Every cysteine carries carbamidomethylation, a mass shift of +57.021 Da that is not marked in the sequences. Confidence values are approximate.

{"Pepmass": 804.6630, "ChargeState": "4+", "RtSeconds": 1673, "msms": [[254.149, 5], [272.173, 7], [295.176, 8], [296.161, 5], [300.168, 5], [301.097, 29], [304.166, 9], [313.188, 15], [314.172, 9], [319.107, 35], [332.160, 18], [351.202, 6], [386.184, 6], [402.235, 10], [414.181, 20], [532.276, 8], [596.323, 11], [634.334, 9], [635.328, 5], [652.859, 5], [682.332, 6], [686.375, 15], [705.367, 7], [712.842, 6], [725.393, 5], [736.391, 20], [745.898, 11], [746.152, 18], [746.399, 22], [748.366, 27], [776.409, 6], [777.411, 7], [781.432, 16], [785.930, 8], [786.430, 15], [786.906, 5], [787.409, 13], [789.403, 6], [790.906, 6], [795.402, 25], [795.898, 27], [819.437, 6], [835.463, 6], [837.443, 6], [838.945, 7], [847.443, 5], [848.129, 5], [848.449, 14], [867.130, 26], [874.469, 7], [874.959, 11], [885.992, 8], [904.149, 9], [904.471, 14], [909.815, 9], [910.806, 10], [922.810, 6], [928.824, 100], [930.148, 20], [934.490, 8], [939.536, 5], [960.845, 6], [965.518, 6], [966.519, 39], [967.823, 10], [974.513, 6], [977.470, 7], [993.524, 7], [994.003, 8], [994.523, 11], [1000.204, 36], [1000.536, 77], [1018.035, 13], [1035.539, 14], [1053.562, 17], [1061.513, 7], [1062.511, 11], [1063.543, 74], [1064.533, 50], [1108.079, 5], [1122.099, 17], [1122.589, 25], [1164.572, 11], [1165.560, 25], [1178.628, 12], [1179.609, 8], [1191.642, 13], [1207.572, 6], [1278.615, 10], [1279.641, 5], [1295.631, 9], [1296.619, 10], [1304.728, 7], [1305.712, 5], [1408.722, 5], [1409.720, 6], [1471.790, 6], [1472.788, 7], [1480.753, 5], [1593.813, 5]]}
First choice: GCTIGQGSVLHASTVADGTVIKPYSVLEEAR, probability 99%
Mods: only the fixed ones | Molecular formula: C138H227N39O47S | Error: -2.0 ppm | Bonds covered: 17 of 30 | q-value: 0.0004 | Taxon: Myxococcus xanthus | Order not fixed by the main ion series: G1-C2, S8-V9, T14-V15, G18-V20, P23-R31
What each peak is: 301.10 b3-H2O; 319.11 b3; 414.18 b4-H2O; 532.28 y9^2; 596.32 y10^2; 652.86 y11^2; 781.43 y14^2; 838.95 y15^2; 848.13 y24^3; 867.13 y25^3; 874.47 y16^2; 909.82 y26^3; 928.82 y27^3; 965.52 y18-H2O^2; 966.52 y28^3; 974.51 y18^2; 1000.20 y29^3; 1000.54 y29^3 iso1; 1018.04 y19^2; 1053.56 y20^2; 1063.54 y9; 1122.10 y21^2; 1178.63 y22^2; 1191.64 y10; 1304.73 y11

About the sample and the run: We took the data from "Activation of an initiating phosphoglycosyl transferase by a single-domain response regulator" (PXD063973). This sample is of Myxococcus xanthus DK 1622 origin. The digestion used trypsin. Setup: Orbitrap Exploris 480, HCD.